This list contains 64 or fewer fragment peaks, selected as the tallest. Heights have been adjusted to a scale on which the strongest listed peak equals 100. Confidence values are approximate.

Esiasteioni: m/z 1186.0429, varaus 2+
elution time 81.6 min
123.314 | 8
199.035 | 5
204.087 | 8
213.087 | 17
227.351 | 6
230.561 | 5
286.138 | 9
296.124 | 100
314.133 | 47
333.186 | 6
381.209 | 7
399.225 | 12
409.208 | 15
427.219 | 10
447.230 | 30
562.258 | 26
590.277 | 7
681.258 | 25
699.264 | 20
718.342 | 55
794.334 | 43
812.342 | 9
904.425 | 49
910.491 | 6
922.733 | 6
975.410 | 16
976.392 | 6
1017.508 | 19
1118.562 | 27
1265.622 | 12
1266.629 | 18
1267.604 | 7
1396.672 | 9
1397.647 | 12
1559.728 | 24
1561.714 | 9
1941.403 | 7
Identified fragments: 333.186 -> y3 +TGR; 447.230 -> y4 +N; 562.258 -> y5 +D; 718.342 -> y7 +GV; 904.425 -> y8 +W; 1017.508 -> y9 +L; 1118.562 -> y10 +T; 1265.622 -> y11 +F; 1396.672 -> y12 +M; 1559.728 -> y13 +Y; 699.264 -> b6; 812.342 -> b7 +I; 975.410 -> b8 +Y; 681.258 -> b6-H2O; 794.334 -> b7-H2O; 213.087 -> internal PD; 296.124 -> internal PDT-H2O; 314.133 -> internal PDT; 427.219 -> internal PDTI; 590.277 -> internal PDTIY; 1266.629 -> y11 M+1
Proposed sequence: C[+39.9949]LEPDTIYMFTLWGVDNTGR
Assignment confidence: fair, 70%
Other possibilities: none
Neutral mass: 2370.071 Da

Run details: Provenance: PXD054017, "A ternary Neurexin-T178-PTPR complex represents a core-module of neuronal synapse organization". Species in the dataset: Mus musculus and Rattus norvegicus. Digestion was done with trypsin.